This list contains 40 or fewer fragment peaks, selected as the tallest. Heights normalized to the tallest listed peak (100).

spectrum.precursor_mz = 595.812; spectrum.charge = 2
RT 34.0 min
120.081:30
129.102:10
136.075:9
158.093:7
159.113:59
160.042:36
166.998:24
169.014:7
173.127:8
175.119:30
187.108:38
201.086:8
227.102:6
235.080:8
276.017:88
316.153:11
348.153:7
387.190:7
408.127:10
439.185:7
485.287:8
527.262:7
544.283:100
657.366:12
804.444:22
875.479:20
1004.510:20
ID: SVEAFIPNTGR 0.99
PTMs: none
Monoisotopic mass: 1189.6091 Da
Intensity explained: 63%
Bonds covered: 6 of 10
Measured neutral mass: 1189.609 Da
Peptide ends: one end was not made by the enzyme
Order not fixed by the main ion series: S1-V2, P7-G10
Fragment ions:
immonium F 120.081
y1-NH3+ 158.093
a2+ 159.113
y1+ 175.119
b2+ 187.108
int(EA) 201.086
b3+ 316.153
int(EAF) 348.153
b4+ 387.190
y5-NH3+ 527.262
y5+ 544.283
y6+ 657.366
y7+ 804.444
y8+ 875.479
y9+ 1004.510

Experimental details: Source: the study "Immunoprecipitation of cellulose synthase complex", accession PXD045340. This sample is of Arabidopsis thaliana origin. 10-day-old seedlings homogenised in Co-IP buffer; 5 mg protein incubated with GFP-Trap A beads, washed, on-bead trypsin digestion with DTT reduction and iodoacetamide alkylation; LC-MS/MS on Q Exactive; Proteome Discoverer 2.4 search. Conditions of this sample: material: seedlings; genotype: expressing LTi6b-GFP; treatment: control bait LTi6b-GFP; time: 10 days old; extract: GFP-Trap immunoprecipitation, on-bead trypsin digest. Enzyme used for proteolysis: trypsin. MS instrument: Q Exactive | fragmentation: HCD.